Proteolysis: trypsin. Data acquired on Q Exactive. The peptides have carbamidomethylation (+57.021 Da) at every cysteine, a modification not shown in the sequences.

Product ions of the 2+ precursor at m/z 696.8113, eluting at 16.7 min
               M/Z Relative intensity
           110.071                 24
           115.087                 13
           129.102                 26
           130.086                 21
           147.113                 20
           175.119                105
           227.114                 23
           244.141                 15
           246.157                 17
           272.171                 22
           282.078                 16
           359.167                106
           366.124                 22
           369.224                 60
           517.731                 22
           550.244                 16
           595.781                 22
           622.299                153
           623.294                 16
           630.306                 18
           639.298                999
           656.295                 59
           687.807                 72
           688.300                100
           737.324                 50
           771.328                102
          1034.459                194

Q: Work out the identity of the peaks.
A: 175.119 [y1 +R], 622.299 [y5], 737.324 [y6 +D], 1034.459 [y9 +PAE], 517.731 [y9++], 595.781 [y10++ +R], 639.298 [y11++ +S], 359.167 [b3 +DSR], 656.295 [b6 +PAE], 771.328 [b7 +D], 687.807 [precursor-H2O++], 688.300 [precursor-NH3++], 244.141 [internal-SR]

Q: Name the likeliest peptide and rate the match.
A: DSRPAEDSSCIR
How sure: confident

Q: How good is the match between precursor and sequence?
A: The calculated m/z equals 696.8122; accordingly, the error equals -1.4 ppm.

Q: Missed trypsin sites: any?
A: None present.